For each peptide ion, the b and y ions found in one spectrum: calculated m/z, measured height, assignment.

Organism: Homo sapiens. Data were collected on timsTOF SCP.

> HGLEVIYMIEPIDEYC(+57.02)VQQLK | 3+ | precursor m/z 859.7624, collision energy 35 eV
(308.17,45%) = b3,(388.26,37%) = y3,(406.72,64%) = b7++,(437.21,28%) = b4,(469.74,36%) = y7++,(472.24,64%) = b8++,(516.31,54%) = y4,(528.78,49%) = b9++,(536.28,33%) = b5,(591.78,38%) = y9++
(593.30,29%) = b10++,(615.38,34%) = y5,(641.83,100%) = b11++,(649.37,36%) = b6,(696.85,57%) = y11++,(698.37,8%) = b12++,(761.37,44%) = y12++,(775.41,13%) = y6,(812.43,44%) = b7,(817.91,42%) = y13++
(901.94,24%) = b15++,(938.48,64%) = y7,(943.47,29%) = b8,(1056.55,27%) = b9,(1067.52,38%) = y8,(1071.04,39%) = y17++,(1095.52,26%) = b18++,(1182.55,23%) = y9,(1185.60,20%) = b10,(1295.63,28%) = y10
(1392.68,32%) = y11,(1634.81,11%) = y13

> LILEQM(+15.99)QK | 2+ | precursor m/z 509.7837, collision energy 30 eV
(275.17,13%) = y2,(422.21,63%) = y3,(469.30,37%) = b4,(550.27,25%) = y4,(679.31,78%) = y5,(792.39,100%) = y6,(905.48,34%) = y7

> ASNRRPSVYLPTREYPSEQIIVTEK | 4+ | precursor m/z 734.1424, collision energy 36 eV
(276.16,88%) = y2,(377.20,25%) = y3,(429.22,95%) = b4,(476.27,100%) = y4,(585.32,94%) = b5,(589.36,67%) = y5,(814.44,36%) = b14++,(830.50,94%) = y7,(895.47,59%) = y15++,(1144.62,63%) = b10
(1175.12,63%) = y20++

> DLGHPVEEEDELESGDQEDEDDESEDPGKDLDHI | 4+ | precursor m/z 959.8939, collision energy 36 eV
(561.24,84%) = b10++,(613.29,77%) = y11++,(619.32,72%) = b6,(625.76,67%) = b11++,(682.30,31%) = b12++,(746.83,67%) = b13++,(748.36,62%) = b7,(790.34,84%) = b14++,(792.84,55%) = y14++,(914.87,7%) = y16++
(1004.92,58%) = b18++,(1043.42,60%) = y18++,(1100.94,100%) = y19++,(1129.45,58%) = y20++,(1172.96,47%) = y21++,(1237.48,52%) = y22++,(1250.52,36%) = b11,(1294.03,76%) = y23++

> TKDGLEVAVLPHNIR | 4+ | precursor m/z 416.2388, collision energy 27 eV
(270.16,89%) = y4++,(288.20,100%) = y2,(318.68,49%) = y5++,(345.18,60%) = b3,(375.22,51%) = y6++,(402.20,69%) = b4,(402.25,80%) = y3,(460.28,52%) = y8++,(515.28,36%) = b5,(539.30,34%) = y4
(636.36,72%) = y5,(644.33,64%) = b6,(749.44,57%) = y6,(919.55,29%) = y8

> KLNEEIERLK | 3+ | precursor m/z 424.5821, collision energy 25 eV
(329.72,74%) = y5++,(394.24,77%) = y6++,(416.30,38%) = y3,(458.76,52%) = y7++,(485.27,48%) = b4,(506.77,70%) = b8++,(515.78,100%) = y8++,(545.34,48%) = y4,(563.32,75%) = b9++,(572.32,75%) = y9++
(614.31,13%) = b5,(658.42,82%) = y5,(787.47,51%) = y6,(916.51,39%) = y7,(1030.55,38%) = y8

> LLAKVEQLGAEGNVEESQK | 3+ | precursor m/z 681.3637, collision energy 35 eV
(227.18,34%) = b2,(298.21,52%) = b3,(360.18,76%) = y6++,(362.20,36%) = y3,(391.74,49%) = b7++,(448.28,59%) = b8++,(476.79,57%) = b9++,(491.25,100%) = y4,(510.24,52%) = y9++,(512.31,68%) = b10++
(525.38,46%) = b5,(574.26,66%) = y11++,(605.35,84%) = b12++,(620.29,72%) = y5,(654.42,52%) = b6,(662.37,44%) = b13++,(719.36,71%) = y6,(782.48,59%) = b7,(833.40,41%) = y7,(890.42,86%) = y8
(895.56,56%) = b8,(908.46,57%) = y17++,(952.58,38%) = b9,(965.00,68%) = y18++,(1019.46,49%) = y9,(1147.52,37%) = y11,(1260.61,13%) = y12

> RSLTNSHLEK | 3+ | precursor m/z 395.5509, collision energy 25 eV
(276.16,42%) = y2,(357.22,87%) = b3,(398.71,100%) = b7++,(458.27,74%) = b4,(471.26,56%) = y8++,(526.30,24%) = y4,(572.32,42%) = b5,(613.33,47%) = y5,(659.35,68%) = b6,(727.37,83%) = y6
(796.41,12%) = b7,(828.42,39%) = y7

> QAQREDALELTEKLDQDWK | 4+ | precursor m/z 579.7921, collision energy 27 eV
(333.19,29%) = y2,(364.67,43%) = b6++,(576.28,21%) = y4,(581.79,59%) = y9++,(638.33,78%) = y10++,(691.30,24%) = y5,(692.84,60%) = b12++,(702.85,52%) = y11++,(759.40,100%) = y12++,(794.91,48%) = y13++
(799.37,39%) = b7,(804.39,36%) = y6,(932.48,39%) = y7,(1041.50,54%) = b9,(1061.53,27%) = y8